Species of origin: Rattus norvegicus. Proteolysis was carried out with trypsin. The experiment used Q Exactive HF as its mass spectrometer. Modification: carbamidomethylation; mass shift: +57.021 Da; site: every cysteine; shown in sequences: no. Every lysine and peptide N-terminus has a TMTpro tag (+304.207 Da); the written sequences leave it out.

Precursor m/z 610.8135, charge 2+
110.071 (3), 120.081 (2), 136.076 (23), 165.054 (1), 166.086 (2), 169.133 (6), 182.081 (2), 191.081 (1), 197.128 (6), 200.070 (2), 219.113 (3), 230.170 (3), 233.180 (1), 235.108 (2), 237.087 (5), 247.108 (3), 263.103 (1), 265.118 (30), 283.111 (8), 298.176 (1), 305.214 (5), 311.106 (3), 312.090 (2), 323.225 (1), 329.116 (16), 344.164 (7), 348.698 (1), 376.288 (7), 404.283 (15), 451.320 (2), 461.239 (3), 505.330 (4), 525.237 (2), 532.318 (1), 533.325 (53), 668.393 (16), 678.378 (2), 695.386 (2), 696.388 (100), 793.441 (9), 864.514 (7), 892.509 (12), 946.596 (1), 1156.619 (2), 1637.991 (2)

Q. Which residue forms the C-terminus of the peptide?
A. Tyrosine [Y].

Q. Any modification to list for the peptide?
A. Reportable modification: yes; oxidation on M6.

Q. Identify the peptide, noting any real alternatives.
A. VEYPVM[Oxidation]Y (0.99)

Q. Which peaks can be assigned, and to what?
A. 136.076 -> imm. Y, 169.133 -> internal PV-CO, 182.081 -> y1, 197.128 -> internal PV, 265.118 -> y2-CH4SO, 305.214 -> intact tag, 311.106 -> y2-H2O, 329.116 -> y2, 344.164 -> internal PVM[Oxidation], 376.288 -> a1, 404.283 -> b1, 461.239 -> y4-CH4SO, 505.330 -> a2, 525.237 -> y4, 533.325 -> b2, 668.393 -> a3, 678.378 -> b3-H2O, 696.388 -> b3, 793.441 -> b4, 864.514 -> a5, 892.509 -> b5